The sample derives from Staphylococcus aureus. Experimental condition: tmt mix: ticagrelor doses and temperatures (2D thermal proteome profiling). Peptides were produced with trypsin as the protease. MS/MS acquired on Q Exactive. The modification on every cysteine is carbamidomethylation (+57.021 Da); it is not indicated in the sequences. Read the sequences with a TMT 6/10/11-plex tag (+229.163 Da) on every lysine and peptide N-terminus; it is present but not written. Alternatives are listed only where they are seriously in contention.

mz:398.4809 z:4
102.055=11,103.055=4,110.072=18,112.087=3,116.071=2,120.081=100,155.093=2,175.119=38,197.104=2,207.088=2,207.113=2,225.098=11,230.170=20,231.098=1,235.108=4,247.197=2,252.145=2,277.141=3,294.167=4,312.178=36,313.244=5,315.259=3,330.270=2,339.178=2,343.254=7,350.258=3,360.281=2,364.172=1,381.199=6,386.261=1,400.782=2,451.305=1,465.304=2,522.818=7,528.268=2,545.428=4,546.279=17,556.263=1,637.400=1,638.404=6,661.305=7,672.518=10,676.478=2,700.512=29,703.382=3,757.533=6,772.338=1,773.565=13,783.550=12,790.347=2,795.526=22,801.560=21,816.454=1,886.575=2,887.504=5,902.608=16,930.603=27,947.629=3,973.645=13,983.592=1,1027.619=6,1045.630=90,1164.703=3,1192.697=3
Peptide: LKTEDFSHR - 99%
Calculated mass: 1589.8931 Da; Share of listed intensity explained: 83%; Bonds covered: 8 of 8; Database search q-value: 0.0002; Neutral mass: 1589.894 Da
Peak labels: [(175.119, "y1"), (312.178, "y2"), (546.279, "y4"), (661.305, "y5"), (790.347, "y6"), (343.254, "b1"), (700.512, "b2"), (801.560, "b3"), (930.603, "b4"), (1045.630, "b5"), (1192.697, "b6"), (294.167, "y2-18"), (381.199, "y3-18"), (528.268, "y4-18"), (772.338, "y6-18"), (783.550, "b3-18"), (1027.619, "b5-18"), (315.259, "a1"), (672.518, "a2"), (773.565, "a3"), (902.608, "a4"), (1164.703, "a6"), (197.104, "int. SH-28"), (207.088, "int. SH-18"), (207.113, "int. FS-28"), (225.098, "int. SH"), (231.098, "int. TE"), (235.108, "int. FS"), (703.382, "int. KTED"), (102.055, "imm(E)"), (110.072, "imm(H)"), (112.087, "imm(R-17)"), (120.081, "imm(F)"), (230.170, "whole tag")]